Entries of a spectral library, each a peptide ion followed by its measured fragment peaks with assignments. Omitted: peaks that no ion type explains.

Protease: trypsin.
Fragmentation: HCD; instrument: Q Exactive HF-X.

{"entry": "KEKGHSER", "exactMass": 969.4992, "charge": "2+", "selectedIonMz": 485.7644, "msms": {"102.057": [4, "E immonium"], "110.073": [5, "H immonium"], "112.089": [8, "R-17 immonium"], "157.111": [4, "y1-18"], "158.095": [3, "y1-17"], "175.122": [32, "y1"], "258.148": [8, "b2"], "286.154": [14, "y2-18"], "304.162": [50, "y2"], "476.758": [5, "prec-18^2"], "477.254": [8, "prec-17^2"], "667.362": [100, "b6"], "796.406": [9, "b7"]}}
Reliability: very likely, 85%

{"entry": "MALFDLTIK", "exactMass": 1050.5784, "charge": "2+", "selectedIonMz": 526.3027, "msms": {"104.055": [71, "M immonium"], "120.083": [16, "F immonium"], "129.104": [12, "y1-18"], "130.088": [8, "y1-17"], "147.115": [17, "y1"], "157.136": [8, "AL-28 internal"], "175.093": [100, "a2"], "185.131": [6, "AL internal"], "201.126": [5, "DL-28 internal"], "203.088": [92, "b2"], "215.142": [6, "LT internal"], "229.121": [4, "DL internal"], "233.168": [12, "LF-28 internal"], "235.110": [4, "FD-28 internal"], "260.200": [10, "y2"], "261.164": [5, "LF internal"], "263.107": [4, "FD internal"], "316.173": [15, "b3"], "361.249": [16, "y3"], "376.191": [12, "LFD internal"], "447.233": [4, "ALFD internal"], "474.336": [18, "y4"], "477.242": [7, "FDLT internal"], "589.363": [25, "y5"], "736.434": [67, "y6"], "849.519": [66, "y7"], "920.554": [41, "y8"]}}
Reliability: near certain, 99%

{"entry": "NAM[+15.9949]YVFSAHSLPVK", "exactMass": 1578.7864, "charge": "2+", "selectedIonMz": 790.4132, "msms": {"120.083": [25, "F immonium"], "129.104": [20, "y1-18"], "130.088": [14, "y1-17"], "136.078": [11, "Y immonium"], "147.115": [40, "y1"], "158.095": [22, "a2"], "186.090": [31, "b2"], "269.128": [22, "b3-64"], "315.114": [7, "b3-18"], "316.099": [13, "b3-17"], "333.127": [86, "b3"], "343.239": [72, "y3"], "456.324": [14, "y4"], "468.196": [12, "a4"], "496.192": [34, "b4"], "531.261": [10, "b5-64"], "543.361": [16, "y5"], "567.266": [8, "a5"], "595.262": [14, "b5"], "665.870": [12, "y12-64^2"], "680.418": [16, "y6"], "697.871": [17, "y12^2"], "724.386": [7, "y13-18^2"], "751.458": [12, "y7"], "758.411": [23, "prec-64^2"], "838.489": [37, "y8"], "985.560": [100, "y9"], "1084.629": [48, "y10"], "1219.576": [7, "b11-18"], "1237.585": [8, "b11"], "1247.694": [46, "y11"], "1330.729": [7, "y12-64"]}}
Reliability: near certain, 99%